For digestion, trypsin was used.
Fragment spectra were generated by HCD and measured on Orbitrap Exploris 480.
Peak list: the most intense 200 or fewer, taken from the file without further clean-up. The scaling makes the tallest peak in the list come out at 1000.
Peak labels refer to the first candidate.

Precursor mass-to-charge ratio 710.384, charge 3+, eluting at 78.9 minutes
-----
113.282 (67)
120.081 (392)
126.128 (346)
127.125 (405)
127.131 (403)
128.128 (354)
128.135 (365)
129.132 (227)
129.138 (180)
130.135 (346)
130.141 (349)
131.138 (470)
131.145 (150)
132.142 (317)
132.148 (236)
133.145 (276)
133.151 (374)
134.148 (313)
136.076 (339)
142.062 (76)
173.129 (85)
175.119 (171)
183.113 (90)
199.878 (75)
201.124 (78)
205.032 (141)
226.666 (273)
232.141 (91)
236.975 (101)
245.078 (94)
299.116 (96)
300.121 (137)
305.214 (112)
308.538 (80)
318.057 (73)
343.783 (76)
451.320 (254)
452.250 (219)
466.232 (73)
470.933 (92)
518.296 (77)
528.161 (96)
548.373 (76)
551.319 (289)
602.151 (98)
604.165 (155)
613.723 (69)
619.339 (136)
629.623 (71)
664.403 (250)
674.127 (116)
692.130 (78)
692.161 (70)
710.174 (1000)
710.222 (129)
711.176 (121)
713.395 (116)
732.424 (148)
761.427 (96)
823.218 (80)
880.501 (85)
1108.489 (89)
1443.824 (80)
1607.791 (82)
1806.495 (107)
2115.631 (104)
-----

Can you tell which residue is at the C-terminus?
R, that is, arginine.

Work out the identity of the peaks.
175.119 → y1 +R
518.296 → y4 +ELT
619.339 → y5 +T
732.424 → y6 +L
452.250 → b1 +[+304.2071]-M[+15.9949]
551.319 → b2 +V
664.403 → b3 +L
120.081 → F immonium
305.214 → intact tag
126.128 → tag reporter
127.125 → tag reporter
127.131 → tag reporter
128.128 → tag reporter
128.135 → tag reporter
129.132 → tag reporter
129.138 → tag reporter
130.135 → tag reporter
130.141 → tag reporter
131.138 → tag reporter
131.145 → tag reporter
132.142 → tag reporter
132.148 → tag reporter
133.145 → tag reporter
133.151 → tag reporter
134.148 → tag reporter

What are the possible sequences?
1. [+304.2071]-M[+15.9949]VLLESEQFLTELTR - 99%

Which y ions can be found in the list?
y1, y4, y5 and y6.